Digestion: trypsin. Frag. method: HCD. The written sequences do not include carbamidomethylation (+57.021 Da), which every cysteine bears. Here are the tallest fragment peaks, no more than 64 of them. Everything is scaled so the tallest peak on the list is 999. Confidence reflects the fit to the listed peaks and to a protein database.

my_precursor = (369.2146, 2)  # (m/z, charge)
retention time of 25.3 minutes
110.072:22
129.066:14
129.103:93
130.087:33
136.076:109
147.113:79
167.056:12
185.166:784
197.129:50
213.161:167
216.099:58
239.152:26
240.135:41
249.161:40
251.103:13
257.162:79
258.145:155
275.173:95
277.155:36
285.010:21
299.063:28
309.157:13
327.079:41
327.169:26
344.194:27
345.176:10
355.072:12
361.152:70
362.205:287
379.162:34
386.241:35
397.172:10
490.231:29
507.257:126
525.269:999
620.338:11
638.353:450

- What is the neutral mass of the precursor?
  First m/z − 1.00728, then × 2: 736.415 Da.

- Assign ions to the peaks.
  147.11: y1 +K | 275.17: y2 +Q | 362.21: y3 +S | 525.27: y4 +Y | 638.35: y5 +L | 213.16: b2 +VL | 129.10: y1-H2O | 130.09: y1-NH3 | 257.16: y2-H2O | 258.15: y2-NH3 | 344.19: y3-H2O | 345.18: y3-NH3 | 507.26: y4-H2O | 620.34: y5-H2O | 185.17: a2 | 216.10: internal-SQ | 249.16: internal-LY-CO | 251.10: internal-YS | 277.16: internal-LY | 361.15: internal-YSQ-H2O | 379.16: internal-YSQ | 136.08: immonium Y

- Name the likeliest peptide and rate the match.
  VLYSQK
Posterior probability: 0.95